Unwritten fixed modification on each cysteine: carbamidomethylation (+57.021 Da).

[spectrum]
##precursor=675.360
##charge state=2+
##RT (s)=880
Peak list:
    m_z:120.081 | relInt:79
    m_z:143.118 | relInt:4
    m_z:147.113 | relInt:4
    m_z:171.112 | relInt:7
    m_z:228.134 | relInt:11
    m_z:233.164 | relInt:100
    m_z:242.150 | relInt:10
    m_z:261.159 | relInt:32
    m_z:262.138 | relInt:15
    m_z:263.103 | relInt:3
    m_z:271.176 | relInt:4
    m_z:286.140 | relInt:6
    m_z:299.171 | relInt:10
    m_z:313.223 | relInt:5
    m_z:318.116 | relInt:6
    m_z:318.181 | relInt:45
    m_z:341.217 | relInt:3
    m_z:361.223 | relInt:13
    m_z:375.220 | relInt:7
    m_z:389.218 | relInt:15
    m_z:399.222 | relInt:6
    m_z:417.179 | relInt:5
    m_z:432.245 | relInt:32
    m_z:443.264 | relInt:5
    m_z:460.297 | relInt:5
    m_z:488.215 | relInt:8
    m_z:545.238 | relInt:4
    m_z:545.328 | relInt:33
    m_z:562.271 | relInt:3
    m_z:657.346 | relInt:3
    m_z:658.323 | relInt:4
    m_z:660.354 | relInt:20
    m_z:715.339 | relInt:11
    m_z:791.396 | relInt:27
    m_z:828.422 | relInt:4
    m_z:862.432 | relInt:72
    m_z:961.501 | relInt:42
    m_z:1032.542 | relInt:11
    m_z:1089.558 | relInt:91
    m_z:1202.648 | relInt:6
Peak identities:
y1	147.113
y2	262.138
y3	375.220
y4	432.245
y5	545.328
y6	660.354
y7	791.396
y8	862.432
y9	961.501
y10	1032.542
y11	1089.558
y12	1202.648
b2	261.159
b3	318.181
b4	389.218
a2	233.164
a4	361.223
int(LG-CO)	143.118
int(LG)	171.112
int(GAV)	228.134
int(LGA)	242.150
int(DLG)	286.140
int(GAVA)	299.171
int(LGAV)	341.217
int(DLGI)	399.222
int(VAMD)	417.179
immonium F	120.081
Suggested sequence: FLGAVAMDLGIDK (0.99)
Modifications: none; Molecular formula: C61H100N14O18S; Calculated monoisotopic mass: 1348.7061 Da; Bonds covered: 12 of 12; Neutral mass: 1348.705 Da; Residues the ladder does not order: none

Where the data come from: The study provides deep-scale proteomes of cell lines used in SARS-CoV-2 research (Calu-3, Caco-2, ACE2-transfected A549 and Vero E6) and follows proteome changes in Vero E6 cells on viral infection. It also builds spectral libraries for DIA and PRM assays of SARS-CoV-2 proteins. The protease used was trypsin. What were the spectra measured on? Orbitrap Fusion Lumos.